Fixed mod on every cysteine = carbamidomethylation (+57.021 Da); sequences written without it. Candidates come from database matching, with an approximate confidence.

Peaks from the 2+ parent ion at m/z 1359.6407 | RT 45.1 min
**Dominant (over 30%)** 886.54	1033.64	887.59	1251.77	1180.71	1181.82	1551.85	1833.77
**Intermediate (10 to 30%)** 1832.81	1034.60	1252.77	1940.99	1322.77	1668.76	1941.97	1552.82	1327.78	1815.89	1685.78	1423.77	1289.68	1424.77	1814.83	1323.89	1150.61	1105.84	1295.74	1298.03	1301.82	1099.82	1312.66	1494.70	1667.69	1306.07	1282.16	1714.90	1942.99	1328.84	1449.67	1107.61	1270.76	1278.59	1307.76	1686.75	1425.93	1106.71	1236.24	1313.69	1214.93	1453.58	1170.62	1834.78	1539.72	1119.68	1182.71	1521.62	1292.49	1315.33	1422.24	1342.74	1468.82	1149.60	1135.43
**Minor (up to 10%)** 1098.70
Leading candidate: ATIANM(+15.99)CPEYGATAAFFPVDEVSIK 99%
Modifications: oxidation on M6
Elemental formula: C121H184N28O39S2
Share of listed intensity explained: 63%
Cleavages seen: 10 of 24
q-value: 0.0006
Species: Equus caballus
Neutral mass: 2717.267 Da
Residues whose order the peaks leave open: A1-C7, P8-E9, P18-K25
Interpreted peaks: y8 886.54, y9 1033.64, y10 1180.71, y11 1251.77, y12 1322.77, y13 1423.77, y14 1494.70, y15 1551.85, y16 1714.90, y18 1940.99, b16 1685.78, b17 1832.81, b10-H2O 1149.60, b12-NH3 1278.59, b14-H2O 1449.67, b15-NH3 1521.62, b16-H2O 1667.69, b16-NH3 1668.76, b17-H2O 1814.83, y8 M+1 887.59, y9 M+1 1034.60, y11 M+1 1252.77, y12 M+1 1323.89, y13 M+1 1424.77, y15 M+1 1552.82, b16 M+1 1686.75, b17-H2O M+1 1815.89, b17 M+1 1833.77, y18 M+1 1941.97

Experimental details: Organism of origin: Equus caballus. The proteins were cleaved with trypsin. Source instrument: Orbitrap Fusion. Expect fragment mass errors of up to 0.5 m/z.